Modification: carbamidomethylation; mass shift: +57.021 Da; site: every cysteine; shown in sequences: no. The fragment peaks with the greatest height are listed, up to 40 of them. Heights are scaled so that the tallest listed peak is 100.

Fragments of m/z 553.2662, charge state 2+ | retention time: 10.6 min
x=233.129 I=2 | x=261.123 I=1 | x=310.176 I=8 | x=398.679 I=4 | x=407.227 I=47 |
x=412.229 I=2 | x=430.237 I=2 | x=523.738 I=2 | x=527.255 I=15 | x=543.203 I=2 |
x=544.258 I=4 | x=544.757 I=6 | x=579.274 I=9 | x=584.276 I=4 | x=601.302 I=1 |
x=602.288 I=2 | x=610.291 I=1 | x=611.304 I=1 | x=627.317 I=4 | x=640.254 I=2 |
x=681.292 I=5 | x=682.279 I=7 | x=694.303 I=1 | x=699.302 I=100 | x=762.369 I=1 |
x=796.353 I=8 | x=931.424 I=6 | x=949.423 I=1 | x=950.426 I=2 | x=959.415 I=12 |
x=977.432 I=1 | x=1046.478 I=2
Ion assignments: 233.129 [int. PY-CO]; 261.123 [int. PY]; 310.176 [y2+]; 398.679 [b8++]; 407.227 [y3+]; 412.229 [b4+]; 527.255 [b5+]; 543.203 [int. PASN[Deamidated]GD]; 544.258 [precursor-H2O++]; 544.757 [precursor-NH3++]; 579.274 [y5+]; 584.276 [b6+]; 681.292 [b7-H2O+]; 682.279 [b7-NH3+]; 694.303 [y6+]; 699.302 [b7+]; 796.353 [b8+]; 931.424 [a9+]; 949.423 [y9+]; 959.415 [b9+]
Candidate peptides:
1. RPASN[Deamidated]GDPYK, near certain
Formula: C47H72N14O17
Monoisotopic mass: 1104.5200 Da
Share of listed intensity explained: 92%
Cleavages seen: 7 of 9
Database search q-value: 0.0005
Observed mass: 1104.518 Da
Residues whose order the peaks leave open: P2-S4

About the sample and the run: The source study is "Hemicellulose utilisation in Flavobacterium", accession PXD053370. The sample is from Flavobacterium sp. F52. Experimental condition: strain: DSM2064 (UW101); material: whole cells; medium: minimal A medium with glucose. Digestion was done with trypsin. Run on Orbitrap Fusion.